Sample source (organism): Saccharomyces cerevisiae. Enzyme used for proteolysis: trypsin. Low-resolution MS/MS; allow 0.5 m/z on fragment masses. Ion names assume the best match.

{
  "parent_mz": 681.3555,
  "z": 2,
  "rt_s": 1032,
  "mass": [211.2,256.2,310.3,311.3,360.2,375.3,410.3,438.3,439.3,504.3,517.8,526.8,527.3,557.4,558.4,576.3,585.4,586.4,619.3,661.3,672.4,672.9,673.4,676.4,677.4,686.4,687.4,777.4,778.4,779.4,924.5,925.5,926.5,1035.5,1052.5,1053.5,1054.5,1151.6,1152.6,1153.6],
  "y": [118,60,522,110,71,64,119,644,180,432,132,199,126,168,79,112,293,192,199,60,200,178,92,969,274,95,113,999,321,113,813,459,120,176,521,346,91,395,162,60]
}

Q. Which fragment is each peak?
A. 375.3 = y3, 504.3 = y4, 619.3 = y5, 676.4 = y6, 777.4 = y7, 924.5 = y8, 1052.5 = y9, 526.8 = y9++, 1151.6 = y10, 576.3 = y10++, 211.2 = b2, 310.3 = b3, 438.3 = b4, 585.4 = b5, 686.4 = b6, 1035.5 = y9-NH3, 517.8 = y9-H2O++, 410.3 = a4, 557.4 = a5, 672.4 = parent-H2O++, 439.3 = b4 isotope, 677.4 = y6 isotope, 778.4 = y7 isotope, 925.5 = y8 isotope, 1053.5 = y9 isotope, 1152.6 = y10 isotope

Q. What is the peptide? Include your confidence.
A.
  PLVQFTGDELSR, 0.99

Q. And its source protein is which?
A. Uncharacterized protein YMR209C (YMR209C, Q03648), residues 398 to 409.

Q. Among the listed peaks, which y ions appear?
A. y3, y4, y5, y6, y7, y8, y9 and y10.

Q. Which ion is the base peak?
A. The ion at m/z 777.4 is y7, corresponding to the last 7 residues (TGDELSR), charge 1+.